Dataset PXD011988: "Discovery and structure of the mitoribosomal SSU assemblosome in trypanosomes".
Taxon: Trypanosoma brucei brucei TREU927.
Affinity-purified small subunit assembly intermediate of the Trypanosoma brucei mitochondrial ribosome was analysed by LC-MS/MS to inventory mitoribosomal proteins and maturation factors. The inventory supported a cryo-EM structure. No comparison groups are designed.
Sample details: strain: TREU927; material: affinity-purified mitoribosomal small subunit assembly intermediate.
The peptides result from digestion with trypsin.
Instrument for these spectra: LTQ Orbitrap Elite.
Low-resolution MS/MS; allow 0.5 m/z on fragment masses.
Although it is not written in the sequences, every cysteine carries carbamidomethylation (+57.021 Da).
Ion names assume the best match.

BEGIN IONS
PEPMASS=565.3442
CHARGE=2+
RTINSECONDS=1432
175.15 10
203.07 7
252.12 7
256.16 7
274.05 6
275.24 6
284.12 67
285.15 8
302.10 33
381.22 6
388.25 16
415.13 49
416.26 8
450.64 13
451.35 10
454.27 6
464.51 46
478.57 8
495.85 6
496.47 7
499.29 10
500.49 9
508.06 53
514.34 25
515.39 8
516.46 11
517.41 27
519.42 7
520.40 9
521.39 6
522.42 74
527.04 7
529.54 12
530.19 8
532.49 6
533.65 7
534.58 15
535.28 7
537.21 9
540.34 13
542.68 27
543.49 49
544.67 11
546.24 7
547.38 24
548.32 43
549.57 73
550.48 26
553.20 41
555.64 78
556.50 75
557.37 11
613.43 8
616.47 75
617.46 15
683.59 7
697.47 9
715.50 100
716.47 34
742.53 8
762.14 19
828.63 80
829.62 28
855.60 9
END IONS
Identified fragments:
y2 +KK: 275.24
y3 +L: 388.25
y4 +E: 517.41
y5 +V: 616.47
y6 +V: 715.50
y7 +L: 828.63
y8^2+ +V: 464.51
y9^2+ +S: 508.06
b2 +DS: 203.07
b3 +V: 302.10
b5 +LV: 514.34
b6 +V: 613.43
b7 +E: 742.53
b8 +L: 855.60
y6-H2O: 697.47
b3-H2O: 284.12
a2: 175.15
a3: 274.05
b4 or y7^2+: 415.13
b5 isotope: 515.39
y5 isotope: 617.46
y6 isotope: 716.47
y7 isotope: 829.62
Proposed peptide: DSVLVVELKK
Posterior probability: 0.99
Formula: C51H92N12O16
Precursor mass error: -1.4 ppm
Explained intensity: 48%
Bond coverage: 8 of 9
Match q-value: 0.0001
From protein: Heat shock protein 20, putative (Tb03.3K10.400, Q57V53)
Residues: 117-126
Organism: Trypanosoma brucei
Neutral mass: 1128.674 Da